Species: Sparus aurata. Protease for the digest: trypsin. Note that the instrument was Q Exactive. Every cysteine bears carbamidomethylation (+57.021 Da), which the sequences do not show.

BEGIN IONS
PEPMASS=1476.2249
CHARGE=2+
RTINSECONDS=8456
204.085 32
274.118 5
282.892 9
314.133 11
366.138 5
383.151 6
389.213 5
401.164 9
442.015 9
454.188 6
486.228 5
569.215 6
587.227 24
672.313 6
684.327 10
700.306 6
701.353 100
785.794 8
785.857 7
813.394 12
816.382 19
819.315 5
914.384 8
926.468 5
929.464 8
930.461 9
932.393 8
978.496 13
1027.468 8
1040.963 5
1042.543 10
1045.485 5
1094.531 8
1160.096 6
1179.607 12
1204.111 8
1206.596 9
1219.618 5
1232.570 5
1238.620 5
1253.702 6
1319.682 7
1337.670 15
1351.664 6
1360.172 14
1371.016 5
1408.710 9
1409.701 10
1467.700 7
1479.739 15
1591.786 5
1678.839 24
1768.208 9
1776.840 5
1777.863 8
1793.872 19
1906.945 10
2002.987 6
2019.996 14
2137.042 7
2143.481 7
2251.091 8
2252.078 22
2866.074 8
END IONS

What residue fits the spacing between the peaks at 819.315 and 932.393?
The spacing comes out at 113.078. That corresponds to leucine or isoleucine (L/I), residue mass 113.084.

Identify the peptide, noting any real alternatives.
TMPTDSADLLLDAQAATGHIIDPTNNQK - near certain, 99%

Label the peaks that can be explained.
314.133 int PTD, 389.213 y3, 401.164 int PTDS, 486.228 y4-17, 587.227 int PTDSAD, 684.327 y6-17, 701.353 y6, 816.382 y7, 819.315 b8, 914.384 b9-18, 929.464 y8, 930.461 y8 isotope, 932.393 b9, 1027.468 b10-18, 1042.543 y9, 1045.485 b10, 1160.096 y22^2+, 1179.607 y10, 1337.670 y12, 1351.664 y26-17^2+, 1360.172 y26^2+, 1408.710 y13, 1409.701 y13 isotope, 1467.700 p-17^2+, 1479.739 y14, 1678.839 y16, 1776.840 y17-17, 1793.872 y17, 1906.945 y18, 2002.987 y19-17, 2251.091 b22

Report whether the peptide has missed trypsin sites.
Zero.

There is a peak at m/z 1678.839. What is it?
The ion at m/z 1678.839 is y16, corresponding to the last 16 residues (AQAATGHIIDPTNNQK), charge 1+.